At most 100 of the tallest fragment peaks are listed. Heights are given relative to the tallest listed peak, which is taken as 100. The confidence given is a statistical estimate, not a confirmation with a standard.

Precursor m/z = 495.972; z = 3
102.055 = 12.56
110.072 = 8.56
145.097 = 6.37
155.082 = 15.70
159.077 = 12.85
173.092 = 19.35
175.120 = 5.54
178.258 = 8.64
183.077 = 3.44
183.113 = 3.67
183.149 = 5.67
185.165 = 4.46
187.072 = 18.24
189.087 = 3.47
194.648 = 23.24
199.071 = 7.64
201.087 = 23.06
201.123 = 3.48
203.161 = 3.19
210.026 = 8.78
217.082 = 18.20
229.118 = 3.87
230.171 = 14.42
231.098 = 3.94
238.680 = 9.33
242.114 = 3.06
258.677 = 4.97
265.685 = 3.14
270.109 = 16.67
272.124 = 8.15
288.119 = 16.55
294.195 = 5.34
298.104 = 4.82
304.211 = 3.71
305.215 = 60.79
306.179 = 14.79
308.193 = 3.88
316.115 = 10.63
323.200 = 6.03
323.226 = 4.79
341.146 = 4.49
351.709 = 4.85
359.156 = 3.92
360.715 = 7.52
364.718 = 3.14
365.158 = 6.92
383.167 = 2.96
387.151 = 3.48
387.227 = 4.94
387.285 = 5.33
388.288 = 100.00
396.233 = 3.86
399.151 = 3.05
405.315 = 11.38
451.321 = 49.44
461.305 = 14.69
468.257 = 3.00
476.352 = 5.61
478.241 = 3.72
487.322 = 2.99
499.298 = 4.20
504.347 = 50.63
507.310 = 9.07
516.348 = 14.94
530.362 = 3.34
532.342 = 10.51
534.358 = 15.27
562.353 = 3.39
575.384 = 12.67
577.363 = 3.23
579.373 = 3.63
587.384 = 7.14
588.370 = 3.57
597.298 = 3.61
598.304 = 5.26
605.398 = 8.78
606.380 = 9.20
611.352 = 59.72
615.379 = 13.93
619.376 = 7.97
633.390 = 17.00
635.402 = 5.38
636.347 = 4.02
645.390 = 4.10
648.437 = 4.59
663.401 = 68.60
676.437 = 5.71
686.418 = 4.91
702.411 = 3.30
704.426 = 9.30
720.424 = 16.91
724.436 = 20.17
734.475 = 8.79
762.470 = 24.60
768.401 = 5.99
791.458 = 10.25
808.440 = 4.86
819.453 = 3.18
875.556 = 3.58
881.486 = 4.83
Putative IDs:
1. K[TMTpro]TEVLC[Carbamidomethyl]K[TMTpro] - 0.65
Measured neutral mass: 1484.894 Da
Identified fragments: 451.321 is y1, 611.352 is y2, 306.179 is y2++, 724.436 is y3, 534.358 is b2, 663.401 is b3, 762.470 is b4, 875.556 is b5, 516.348 is b2-H2O, 258.677 is b2-H2O++, 645.390 is b3-H2O, 323.200 is b3-H2O++, 405.315 is a1, 635.402 is a3, 734.475 is a4, 102.055 is immonium E, 305.215 is whole tag

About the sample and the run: The sample analysed here came from Mus musculus. Proteins were cut into peptides with trypsin. Instrument: Orbitrap Fusion Lumos; fragmentation: HCD.